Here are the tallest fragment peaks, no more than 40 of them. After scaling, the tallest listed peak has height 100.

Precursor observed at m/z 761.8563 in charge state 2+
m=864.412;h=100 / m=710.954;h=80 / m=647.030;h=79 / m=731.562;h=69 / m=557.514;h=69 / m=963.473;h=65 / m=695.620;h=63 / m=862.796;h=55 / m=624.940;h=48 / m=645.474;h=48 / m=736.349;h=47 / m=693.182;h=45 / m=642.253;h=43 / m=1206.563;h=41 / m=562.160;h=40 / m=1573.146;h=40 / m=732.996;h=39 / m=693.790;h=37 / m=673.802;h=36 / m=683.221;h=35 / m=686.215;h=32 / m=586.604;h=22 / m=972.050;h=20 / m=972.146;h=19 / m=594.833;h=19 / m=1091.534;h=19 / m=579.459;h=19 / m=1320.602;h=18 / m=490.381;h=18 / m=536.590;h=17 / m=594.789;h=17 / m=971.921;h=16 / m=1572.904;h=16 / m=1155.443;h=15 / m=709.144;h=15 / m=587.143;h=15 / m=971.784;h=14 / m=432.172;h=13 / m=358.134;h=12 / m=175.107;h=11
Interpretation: TTNDQVQDEMTLK
Estimated confidence: 0.99
Runners-up: none found
Chemical formula: C61H103N17O26S; Mass error: -0.0 ppm; Share of listed intensity explained: 23%; Bond coverage: 6 of 12; Protein's organism: Spironucleus salmonicida; Neutral mass: 1521.698 Da
Ions assigned:
175.107 → a2
358.134 → int. NDQ
432.172 → b4
736.349 → y6
864.412 → y7
963.473 → y8
1091.534 → y9
1206.563 → y10
1320.602 → y11

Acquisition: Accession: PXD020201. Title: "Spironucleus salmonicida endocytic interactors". The biological source of the sample is Spironucleus salmonicida. Sample conditions: extract: native anti-HA co-immunoprecipitation eluate. Peptides were generated by digestion with trypsin. The data come from Orbitrap Fusion Lumos.